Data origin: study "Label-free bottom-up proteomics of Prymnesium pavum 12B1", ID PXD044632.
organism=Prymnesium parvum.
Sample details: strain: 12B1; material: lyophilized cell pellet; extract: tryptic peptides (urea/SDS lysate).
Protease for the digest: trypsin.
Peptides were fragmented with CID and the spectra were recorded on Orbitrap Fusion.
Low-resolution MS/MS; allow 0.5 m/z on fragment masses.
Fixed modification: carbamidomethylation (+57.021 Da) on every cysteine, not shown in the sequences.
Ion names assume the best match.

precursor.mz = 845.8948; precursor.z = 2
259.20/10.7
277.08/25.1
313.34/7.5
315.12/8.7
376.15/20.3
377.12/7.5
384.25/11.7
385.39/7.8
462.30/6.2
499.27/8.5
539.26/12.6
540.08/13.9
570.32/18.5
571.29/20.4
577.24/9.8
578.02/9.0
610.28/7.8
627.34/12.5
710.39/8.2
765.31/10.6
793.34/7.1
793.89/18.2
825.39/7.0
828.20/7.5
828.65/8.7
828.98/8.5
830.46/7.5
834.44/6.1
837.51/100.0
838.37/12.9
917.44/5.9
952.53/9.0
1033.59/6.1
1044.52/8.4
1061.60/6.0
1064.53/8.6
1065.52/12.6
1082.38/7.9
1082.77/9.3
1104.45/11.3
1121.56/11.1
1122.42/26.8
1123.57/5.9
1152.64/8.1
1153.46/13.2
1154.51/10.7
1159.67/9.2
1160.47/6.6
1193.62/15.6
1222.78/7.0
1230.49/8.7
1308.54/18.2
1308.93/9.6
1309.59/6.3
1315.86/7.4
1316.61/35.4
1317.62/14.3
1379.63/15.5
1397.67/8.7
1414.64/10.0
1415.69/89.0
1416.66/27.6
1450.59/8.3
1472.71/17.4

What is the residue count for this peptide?
Residues: 19.

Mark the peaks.
277.08: y4 | 376.15: y5 +V | 539.26: y6 +Y | 610.28: y7 +A | 1064.53: y11 | 1121.56: y12 +G | 313.34: b4 | 384.25: b5 +A | 499.27: b6 +D | 570.32: b7 +A | 627.34: b8 +G | 952.53: b11 +PLD | 1152.64: b13 +EA | 1414.64: b15 +YV | 259.20: y4-18

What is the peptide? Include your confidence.
* GLAAADAGPLDEAYVGGGS (99%)

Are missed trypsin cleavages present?
Zero missed sites.

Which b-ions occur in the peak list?
b4, b5, b6, b7, b8, b11, b13 and b15.

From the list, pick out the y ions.
y4, y5, y6, y7, y11 and y12.

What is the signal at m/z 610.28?
For m/z 610.28, the assignment is y7: the last 7 residues (AYVGGGS), charge 1+.